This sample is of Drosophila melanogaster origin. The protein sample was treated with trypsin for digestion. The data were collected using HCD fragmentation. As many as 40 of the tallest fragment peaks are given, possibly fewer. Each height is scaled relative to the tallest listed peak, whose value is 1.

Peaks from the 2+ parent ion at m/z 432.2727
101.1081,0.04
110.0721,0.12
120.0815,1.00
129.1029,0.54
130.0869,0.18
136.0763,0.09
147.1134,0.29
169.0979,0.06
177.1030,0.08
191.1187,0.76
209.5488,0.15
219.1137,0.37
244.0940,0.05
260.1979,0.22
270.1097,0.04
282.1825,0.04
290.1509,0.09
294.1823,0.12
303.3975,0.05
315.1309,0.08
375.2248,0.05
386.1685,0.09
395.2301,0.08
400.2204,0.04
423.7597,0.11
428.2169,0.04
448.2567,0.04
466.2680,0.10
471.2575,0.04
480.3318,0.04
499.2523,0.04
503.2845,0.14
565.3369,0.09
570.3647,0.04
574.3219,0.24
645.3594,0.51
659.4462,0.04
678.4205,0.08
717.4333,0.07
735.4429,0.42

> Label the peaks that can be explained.
y1 +K = 147.1134, y2 +F = 294.1823, y3 +T = 395.2301, y4 +A = 466.2680, y5 +V = 565.3369, y6 +L = 678.4205, y7 +G = 735.4429, b6 = 570.3647, b7 +F = 717.4333, y1-H2O = 129.1029, y1-NH3 = 130.0869, y4-H2O = 448.2567, b2-NH3 = 169.0979, b3-NH3 = 282.1825, a1 = 101.1081, parent-NH3(2+) = 423.7597, immonium F = 120.0815

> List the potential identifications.
KGLVATFK
Est. probability: 99%
Next best: n/a
Likely also present: AFAAGADIK, charge 2, m/z 432.24; its peaks: b2 = 219.1137, y2 = 260.1979, b3 = 290.1509, y3 = 375.2248, y5 = 503.2845, y6 = 574.3219, y7 = 645.3594